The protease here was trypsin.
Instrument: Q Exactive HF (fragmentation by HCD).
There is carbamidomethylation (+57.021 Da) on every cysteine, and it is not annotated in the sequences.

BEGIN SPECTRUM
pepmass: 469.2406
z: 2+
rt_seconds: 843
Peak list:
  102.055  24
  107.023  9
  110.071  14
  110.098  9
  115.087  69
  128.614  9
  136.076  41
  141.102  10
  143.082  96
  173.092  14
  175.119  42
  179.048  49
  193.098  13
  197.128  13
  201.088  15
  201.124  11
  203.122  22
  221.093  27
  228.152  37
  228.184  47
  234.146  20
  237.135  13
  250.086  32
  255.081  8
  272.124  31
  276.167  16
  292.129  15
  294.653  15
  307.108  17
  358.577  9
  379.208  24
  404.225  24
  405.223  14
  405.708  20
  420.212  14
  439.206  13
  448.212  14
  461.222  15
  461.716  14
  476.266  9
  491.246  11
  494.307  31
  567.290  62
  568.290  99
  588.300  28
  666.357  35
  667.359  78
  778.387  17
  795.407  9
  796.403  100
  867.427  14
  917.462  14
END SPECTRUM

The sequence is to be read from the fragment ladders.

Neutral mass 936.467 Da (precursor m/z 469.2406, 2+).

The y series is read from the C-terminus and starts from water plus a proton (19.018):
y1 175.119: +156.101 = R
y2 276.167: +101.048 = T
y3 404.225: +128.058 = Q
y4 567.290: +163.065 = Y
y5 666.357: +99.067 = V
Gap from the last y ion to MH+: 271.12 = a gap that may be D + R (this step gives no order)

b series | from N-terminus | start H+ (1.007):
b2 143.082: +142.075 = maybe A + A
b3 272.124: +129.042 = E

The steps fix [142.075]EVYQTR, where a mass stands for residues that they leave open.

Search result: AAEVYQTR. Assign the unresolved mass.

142.075: AA, 142.074 by calculation
Whole peptide: calculated 936.466 Da, measured 936.467.

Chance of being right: 0.99
Marked peaks: immonium E = 102.055, a2 = 115.087, immonium Y = 136.076, b2 = 143.082, y1 = 175.119, b3 = 272.124, y2 = 276.167, y3 = 404.225, y4 = 567.290, y5 = 666.357